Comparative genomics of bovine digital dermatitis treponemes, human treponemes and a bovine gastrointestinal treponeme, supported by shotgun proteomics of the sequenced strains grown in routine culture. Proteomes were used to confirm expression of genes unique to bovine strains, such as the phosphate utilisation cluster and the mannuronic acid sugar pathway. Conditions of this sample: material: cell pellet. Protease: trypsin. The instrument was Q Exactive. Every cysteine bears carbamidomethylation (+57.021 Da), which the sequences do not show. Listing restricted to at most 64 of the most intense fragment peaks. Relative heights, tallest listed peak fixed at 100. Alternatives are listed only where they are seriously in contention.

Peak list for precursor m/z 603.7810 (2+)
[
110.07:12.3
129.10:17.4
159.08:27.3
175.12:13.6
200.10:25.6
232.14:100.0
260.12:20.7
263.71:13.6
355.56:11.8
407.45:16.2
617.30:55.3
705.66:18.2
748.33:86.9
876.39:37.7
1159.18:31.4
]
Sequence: TGTAQMAQADGR
P(correct): 99%
Explained intensity: 75%; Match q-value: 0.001; Protein match: PASTA domain-containing protein (HMPREF9195_01230, A0AA87NS74); Observed mass: 1205.547 Da
Marked peaks: 159.08 (b2) | 175.12 (y1) | 200.10 (internal-AQ) | 232.14 (y2) | 260.12 (b3) | 617.30 (y6) | 748.33 (y7) | 876.39 (y8)